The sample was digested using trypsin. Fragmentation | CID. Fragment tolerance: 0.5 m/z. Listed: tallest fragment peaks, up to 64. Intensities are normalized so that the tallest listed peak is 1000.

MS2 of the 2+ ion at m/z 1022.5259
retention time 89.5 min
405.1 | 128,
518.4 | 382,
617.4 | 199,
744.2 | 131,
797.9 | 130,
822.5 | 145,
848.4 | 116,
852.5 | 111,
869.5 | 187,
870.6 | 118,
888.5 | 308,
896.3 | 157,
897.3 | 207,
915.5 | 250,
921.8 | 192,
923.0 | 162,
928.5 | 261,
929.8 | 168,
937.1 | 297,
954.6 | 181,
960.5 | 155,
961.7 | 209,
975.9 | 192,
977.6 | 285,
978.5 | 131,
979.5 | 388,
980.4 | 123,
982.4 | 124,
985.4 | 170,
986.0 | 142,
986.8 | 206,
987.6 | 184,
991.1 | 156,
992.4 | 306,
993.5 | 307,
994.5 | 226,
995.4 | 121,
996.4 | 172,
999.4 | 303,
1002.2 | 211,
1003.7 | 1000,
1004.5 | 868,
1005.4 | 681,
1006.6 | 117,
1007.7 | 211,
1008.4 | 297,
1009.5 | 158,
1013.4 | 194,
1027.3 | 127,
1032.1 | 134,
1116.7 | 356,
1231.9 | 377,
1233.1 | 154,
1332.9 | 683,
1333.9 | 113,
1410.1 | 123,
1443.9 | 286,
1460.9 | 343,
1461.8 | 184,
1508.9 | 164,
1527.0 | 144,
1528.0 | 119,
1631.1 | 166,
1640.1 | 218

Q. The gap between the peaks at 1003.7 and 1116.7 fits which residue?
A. A gap of 113.0 fits leucine or isoleucine (L/I), residue mass 113.1.

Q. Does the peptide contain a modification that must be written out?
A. No, none to report.

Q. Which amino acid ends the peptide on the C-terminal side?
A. Lysine, written K.

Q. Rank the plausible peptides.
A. {"AINDGLQTDIDSALVIEEK": "99%"}

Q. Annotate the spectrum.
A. 405.1 is y3+, 518.4 is y4+, 617.4 is y5+, 888.5 is y8+, 928.5 is b9+, 1003.7 is y9+, 1116.7 is y10+, 1231.9 is y11+, 1332.9 is y12+, 1333.9 is y12+ isotope, 1443.9 is y13-NH3+, 1460.9 is y13+, 1461.8 is y13+ isotope, 1508.9 is b15-H2O+, 1527.0 is b15+, 1528.0 is b15+ isotope, 1631.1 is y15+, 1640.1 is b16+

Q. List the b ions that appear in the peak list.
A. b9, b15 and b16.

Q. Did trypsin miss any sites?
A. Zero.